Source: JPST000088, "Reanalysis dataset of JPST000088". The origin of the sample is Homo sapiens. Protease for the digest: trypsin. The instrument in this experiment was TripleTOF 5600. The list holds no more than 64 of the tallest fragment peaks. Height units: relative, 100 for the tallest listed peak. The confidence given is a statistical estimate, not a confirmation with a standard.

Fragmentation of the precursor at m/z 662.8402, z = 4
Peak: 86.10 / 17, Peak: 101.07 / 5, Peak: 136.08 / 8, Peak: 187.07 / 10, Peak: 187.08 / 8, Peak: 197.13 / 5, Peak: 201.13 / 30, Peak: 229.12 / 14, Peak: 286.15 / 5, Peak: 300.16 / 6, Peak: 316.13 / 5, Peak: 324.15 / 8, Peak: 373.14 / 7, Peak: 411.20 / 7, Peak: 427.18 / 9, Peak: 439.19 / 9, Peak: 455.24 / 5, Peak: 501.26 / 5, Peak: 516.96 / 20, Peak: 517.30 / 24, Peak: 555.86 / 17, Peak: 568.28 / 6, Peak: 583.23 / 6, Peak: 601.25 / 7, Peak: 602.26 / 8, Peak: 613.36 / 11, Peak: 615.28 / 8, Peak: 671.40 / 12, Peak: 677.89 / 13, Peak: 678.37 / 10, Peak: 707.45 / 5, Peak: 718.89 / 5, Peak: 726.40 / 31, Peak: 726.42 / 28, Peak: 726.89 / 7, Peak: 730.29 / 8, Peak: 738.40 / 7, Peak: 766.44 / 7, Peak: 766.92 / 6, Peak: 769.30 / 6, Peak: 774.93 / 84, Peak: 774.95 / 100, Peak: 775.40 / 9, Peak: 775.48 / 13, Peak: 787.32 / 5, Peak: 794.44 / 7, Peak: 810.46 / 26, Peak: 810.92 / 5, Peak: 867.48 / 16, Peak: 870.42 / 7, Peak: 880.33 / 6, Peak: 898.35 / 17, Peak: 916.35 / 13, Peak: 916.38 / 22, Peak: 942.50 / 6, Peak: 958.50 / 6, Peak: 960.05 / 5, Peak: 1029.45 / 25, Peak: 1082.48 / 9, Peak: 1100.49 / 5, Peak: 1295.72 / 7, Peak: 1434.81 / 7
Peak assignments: y_6 671.40, y_11^2 613.36, y_13^2 +PE 726.40, y_14^2 +P 774.93, y_14^3 516.96, b_2 +DL 229.12, b_3 +G 286.15, b_6 +EGE 601.25, b_7 +E 730.29, b_8 +G 787.32, b_9 +E 916.35, b_10 +L 1029.45, b_11 +A 1100.49, y_7-NH3 810.46, y_8-NH3 867.48, b_6-H2O 583.23, b_8-H2O 769.30, b_9-H2O 898.35, b_11-H2O 1082.48, a_2 201.13, int(GEGE) 373.14, int(PPED) 439.19, imm L/I 86.10, imm Q 101.07
Likeliest peptide: DLGEGEEGELAPPEDLLGRPQALSR
Chance of being right: 0.90
Other candidates: none in contention
PTMs: none; Calculated monoisotopic mass: 2647.3089 Da; Mass error: +8.6 ppm; Cleavages seen: 11 of 24; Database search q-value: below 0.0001; Protein: Reticulophagy regulator 2 (RETREG2, Q8NC44); Position in protein: 356-380; Organism: Homo sapiens; Measured neutral mass: 2647.332 Da